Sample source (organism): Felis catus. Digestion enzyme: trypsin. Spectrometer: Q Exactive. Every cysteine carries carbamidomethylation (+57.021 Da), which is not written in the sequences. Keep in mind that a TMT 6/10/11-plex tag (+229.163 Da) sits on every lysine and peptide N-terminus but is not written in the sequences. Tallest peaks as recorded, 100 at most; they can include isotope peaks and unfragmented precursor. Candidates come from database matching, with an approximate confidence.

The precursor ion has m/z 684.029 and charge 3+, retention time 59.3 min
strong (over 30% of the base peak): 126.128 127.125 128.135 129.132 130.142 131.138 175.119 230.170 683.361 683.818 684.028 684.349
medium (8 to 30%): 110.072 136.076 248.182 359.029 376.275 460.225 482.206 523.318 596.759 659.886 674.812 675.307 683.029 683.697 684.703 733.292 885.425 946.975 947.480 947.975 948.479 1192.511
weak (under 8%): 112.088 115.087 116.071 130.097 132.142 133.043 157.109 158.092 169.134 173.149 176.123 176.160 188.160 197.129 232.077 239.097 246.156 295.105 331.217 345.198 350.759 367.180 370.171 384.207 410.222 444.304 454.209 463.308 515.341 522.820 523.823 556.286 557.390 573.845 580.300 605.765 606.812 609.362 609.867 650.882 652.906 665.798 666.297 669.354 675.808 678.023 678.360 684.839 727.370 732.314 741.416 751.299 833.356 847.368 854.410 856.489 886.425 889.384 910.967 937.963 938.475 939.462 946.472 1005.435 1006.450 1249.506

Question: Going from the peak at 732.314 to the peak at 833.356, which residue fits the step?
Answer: Gap 101.042: threonine (T), residue mass 101.048.

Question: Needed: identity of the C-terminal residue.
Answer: Arginine, symbol R.

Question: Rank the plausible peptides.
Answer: LKTEDTATYYCAR, 0.99

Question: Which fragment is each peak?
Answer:
imm(R-NH3): 112.088
reporter: 126.128
reporter: 127.125
reporter: 128.135
reporter: 129.132
reporter: 130.142
reporter: 131.138
reporter isotope: 132.142
imm(C(cam)): 133.043
imm(Y): 136.076
y1-H2O: 157.109
y1-NH3: 158.092
y1: 175.119
y1 isotope: 176.123
intact tag: 230.170
y2: 246.156
b2 2+: 350.759
b5 2+: 523.318
b5 2+ isotope: 523.823
b6 2+: 573.845
b7 2+: 609.362
b7 2+ isotope: 609.867
b8-H2O 2+: 650.882
b8 2+: 659.886
precursor-H2O 3+: 678.023
precursor-H2O 3+ isotope: 678.360
precursor 3+: 684.028
y5: 732.314
b9 2+: 741.416
y6: 833.356
y12 2+: 854.410
b12 2+: 938.475
y8: 1005.435
y10: 1249.506

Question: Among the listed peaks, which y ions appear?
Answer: y1, y2, y5, y6, y8, y10 and y12.

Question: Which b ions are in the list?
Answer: b2, b5, b6, b7, b8, b9 and b12.

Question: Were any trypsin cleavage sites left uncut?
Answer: Yes, 1: after K2.

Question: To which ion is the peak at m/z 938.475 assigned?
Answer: The ion observed at m/z 938.475 is b12 2+. It represents the first 12 residues (LKTEDTATYYCA), charge 2+.